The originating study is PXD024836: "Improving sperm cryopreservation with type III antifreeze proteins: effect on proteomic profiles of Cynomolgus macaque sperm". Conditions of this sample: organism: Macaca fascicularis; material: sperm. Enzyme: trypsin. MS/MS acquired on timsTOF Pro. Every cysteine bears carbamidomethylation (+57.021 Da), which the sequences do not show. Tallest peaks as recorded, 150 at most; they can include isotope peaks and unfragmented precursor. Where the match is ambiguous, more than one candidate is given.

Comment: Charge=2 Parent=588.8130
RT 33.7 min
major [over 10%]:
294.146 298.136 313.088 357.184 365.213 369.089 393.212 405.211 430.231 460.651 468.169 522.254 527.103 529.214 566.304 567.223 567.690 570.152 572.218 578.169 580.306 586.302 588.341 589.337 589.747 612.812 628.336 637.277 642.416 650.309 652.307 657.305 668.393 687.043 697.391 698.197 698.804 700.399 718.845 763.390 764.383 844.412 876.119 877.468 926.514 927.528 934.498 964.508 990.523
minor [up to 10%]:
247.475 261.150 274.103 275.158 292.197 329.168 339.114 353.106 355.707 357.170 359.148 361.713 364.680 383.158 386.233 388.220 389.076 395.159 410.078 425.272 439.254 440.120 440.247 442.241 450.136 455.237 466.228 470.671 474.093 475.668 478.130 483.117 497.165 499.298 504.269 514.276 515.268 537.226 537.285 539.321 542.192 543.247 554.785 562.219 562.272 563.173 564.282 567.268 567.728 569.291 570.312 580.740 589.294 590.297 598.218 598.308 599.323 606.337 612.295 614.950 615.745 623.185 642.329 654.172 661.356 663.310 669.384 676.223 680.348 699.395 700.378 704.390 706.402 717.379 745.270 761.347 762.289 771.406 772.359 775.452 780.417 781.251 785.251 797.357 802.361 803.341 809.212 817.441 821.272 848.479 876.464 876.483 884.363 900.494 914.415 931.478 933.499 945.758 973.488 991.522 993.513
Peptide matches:
1. SVGGLLQEVM(+15.99)K, probability 0.99
Mods: oxidation on M10; Molecular formula: C50H89N13O17S; Monoisotopic mass: 1175.6220 Da; Precursor mass error: -9.0 ppm; Backbone bonds with an ion: 8 of 10; Stretches of unproven order: S1-V2, M10-K11
Peak labels: 990.523 = y9; 522.254 = y4; 763.390 = y6; 294.146 = y2; 393.212 = y3; 650.309 = y5; 580.306 = prec-NH3++; 430.231 = y7-NH3++; 991.522 = y9 iso1; 933.499 = y8; 699.395 = y6-CH4SO; 876.483 = y7; 973.488 = y9-NH3